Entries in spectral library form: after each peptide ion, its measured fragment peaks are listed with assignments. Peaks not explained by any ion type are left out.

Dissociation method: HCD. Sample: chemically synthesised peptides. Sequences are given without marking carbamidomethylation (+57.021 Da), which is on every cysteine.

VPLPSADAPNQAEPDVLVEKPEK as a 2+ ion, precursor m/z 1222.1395
(129.102, 26) = y1-H2O+ | (169.134, 22) = a2+ | (197.129, 47) = b2+ | (312.154, 29) = int(PDV) | (371.157, 54) = int(PSAD) | (373.208, 100) = y3+ | (442.194, 35) = int(PSADA) | (501.303, 50) = y4+
(581.292, 22) = int(PLPSAD) | (630.345, 32) = y5+ | (653.347, 19) = int(PDVLVE) | (680.362, 45) = b7+ | (723.401, 19) = a8+ | (729.416, 26) = y6+ | (751.397, 47) = b8+ | (842.503, 26) = y7+
(846.946, 19) = y15++ | (941.574, 26) = y8+ | (1067.540, 85) = y20++ | (1153.646, 77) = y10+ | (1213.633, 29) = prec-NH3++ | (1290.626, 43) = b13+ | (1692.883, 54) = y15+
Conf.: high

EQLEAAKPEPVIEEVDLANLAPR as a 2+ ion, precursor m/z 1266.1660
(258.109, 6) = b2+ | (272.172, 7) = y2+ | (314.171, 7) = int(LEA) | (343.209, 5) = y3+ | (353.183, 12) = b3-H2O+ | (371.192, 6) = b3+ | (482.222, 9) = b4-H2O+ | (500.235, 8) = b4+
(553.261, 16) = b5-H2O+ | (571.271, 18) = b5+ | (614.318, 5) = a6+ | (624.297, 13) = b6-H2O+ | (625.289, 8) = b6-NH3+ | (642.308, 45) = b6+ | (754.458, 26) = y7+ | (770.407, 15) = b7+
(945.524, 21) = y17++ | (981.040, 10) = y18++ | (996.497, 13) = b9+ | (1016.562, 14) = y19++ | (1137.626, 6) = y21++ | (1226.632, 6) = y11+ | (1257.164, 87) = prec-H2O++ | (1339.711, 5) = y12+
(1535.837, 18) = y14+ | (1761.943, 100) = y16+ | (1777.908, 8) = b16+ | (1890.058, 7) = y17+
Conf.: high

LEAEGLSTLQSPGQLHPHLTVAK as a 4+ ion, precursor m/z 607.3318
(110.071, 13) = imm H | (129.103, 17) = y1-H2O+ | (147.112, 15) = y1+ | (201.086, 18) = int(EA) | (215.139, 40) = a2+ | (218.149, 12) = y2+ | (243.134, 34) = b2+ | (258.110, 17) = int(AEG)
(283.138, 11) = int(PGQ) | (343.197, 14) = int(TLQ) | (418.266, 11) = y4+ | (433.253, 22) = y12+++ | (533.284, 16) = int(PGQLH) | (600.843, 14) = y11++ | (601.349, 15) = y11++ isotope | (613.320, 15) = b6+
(649.373, 100) = y12++ | (684.373, 11) = y13-NH3++ | (692.889, 78) = y13++ | (747.917, 24) = y14-H2O++ | (748.407, 73) = y14-NH3++ | (756.919, 15) = y14++ | (783.388, 18) = b8-H2O+ | (813.456, 14) = y15++
(902.516, 14) = y8+
Conf.: high